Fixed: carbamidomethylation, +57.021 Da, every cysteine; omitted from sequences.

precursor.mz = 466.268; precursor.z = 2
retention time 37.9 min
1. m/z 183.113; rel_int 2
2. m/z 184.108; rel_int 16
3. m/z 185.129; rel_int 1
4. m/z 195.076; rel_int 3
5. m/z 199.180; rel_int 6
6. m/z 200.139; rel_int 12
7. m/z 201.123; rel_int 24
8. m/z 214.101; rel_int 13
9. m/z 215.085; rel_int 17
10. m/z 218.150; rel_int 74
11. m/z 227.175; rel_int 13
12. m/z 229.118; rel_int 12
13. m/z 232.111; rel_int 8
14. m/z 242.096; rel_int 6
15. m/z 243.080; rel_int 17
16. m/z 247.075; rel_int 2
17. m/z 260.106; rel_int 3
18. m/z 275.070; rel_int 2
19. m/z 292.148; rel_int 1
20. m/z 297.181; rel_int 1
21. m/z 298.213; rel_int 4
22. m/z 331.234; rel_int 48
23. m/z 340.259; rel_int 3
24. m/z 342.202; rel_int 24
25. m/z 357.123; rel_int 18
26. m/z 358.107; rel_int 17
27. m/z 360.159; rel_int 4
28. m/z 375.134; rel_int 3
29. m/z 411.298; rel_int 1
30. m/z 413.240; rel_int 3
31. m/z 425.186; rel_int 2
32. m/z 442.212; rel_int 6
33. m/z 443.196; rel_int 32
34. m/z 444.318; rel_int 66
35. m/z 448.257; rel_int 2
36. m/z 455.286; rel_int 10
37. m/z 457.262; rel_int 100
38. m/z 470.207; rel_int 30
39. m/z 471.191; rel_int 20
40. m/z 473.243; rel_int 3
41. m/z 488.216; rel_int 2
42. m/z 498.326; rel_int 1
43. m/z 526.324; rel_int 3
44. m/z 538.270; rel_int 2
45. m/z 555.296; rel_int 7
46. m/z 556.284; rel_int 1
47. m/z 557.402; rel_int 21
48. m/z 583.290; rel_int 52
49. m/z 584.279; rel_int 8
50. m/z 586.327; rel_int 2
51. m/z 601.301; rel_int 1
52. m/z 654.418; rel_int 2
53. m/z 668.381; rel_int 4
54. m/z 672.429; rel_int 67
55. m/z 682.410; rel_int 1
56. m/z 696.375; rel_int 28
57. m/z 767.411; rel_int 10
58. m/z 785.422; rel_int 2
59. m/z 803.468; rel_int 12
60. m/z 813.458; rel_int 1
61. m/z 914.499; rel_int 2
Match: QMDILLAK
Match probability: 0.99
Modifications: none; Elemental formula: C41H74N10O12S; Matched intensity: 85%; Bond coverage: 7 of 7; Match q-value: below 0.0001; Source protein: t-SNARE coiled-coil homology domain-containing protein (CTHT_0060980, G0SF67); Taxon: Chaetomium thermophilum; Measured neutral mass: 930.521 Da
Assignments: 185.129 int(LA), 199.180 int(IL-CO), 200.139 y2-H2O, 201.123 y2-NH3, 218.150 y2, 227.175 int(IL), 229.118 int(DI), 232.111 a2, 242.096 b2-H2O, 243.080 b2-NH3, 247.075 int(MD), 260.106 b2, 298.213 int(LLA), 331.234 y3, 340.259 int(ILL), 342.202 int(DIL), 357.123 b3-H2O, 358.107 b3-NH3, 360.159 int(MDI), 375.134 b3, 411.298 int(ILLA), 444.318 y4, 455.286 int(DILL), 457.262 p-H2O++, 470.207 b4-H2O, 471.191 b4-NH3, 473.243 int(MDIL), 488.216 b4, 557.402 y5, 583.290 b5-H2O, 584.279 b5-NH3, 601.301 b5, 654.418 y6-H2O, 672.429 y6, 696.375 b6-H2O, 767.411 b7-H2O, 785.422 b7, 803.468 y7

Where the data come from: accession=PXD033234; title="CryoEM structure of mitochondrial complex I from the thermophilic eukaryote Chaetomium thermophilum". The sample derives from Thermochaetoides thermophila. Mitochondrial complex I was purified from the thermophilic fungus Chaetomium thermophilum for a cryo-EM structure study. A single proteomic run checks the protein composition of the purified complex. Recorded for this sample: material: purified mitochondrial complex I. Protein digestion was performed with trypsin. Fragmentation: HCD; instrument: Orbitrap Fusion Lumos.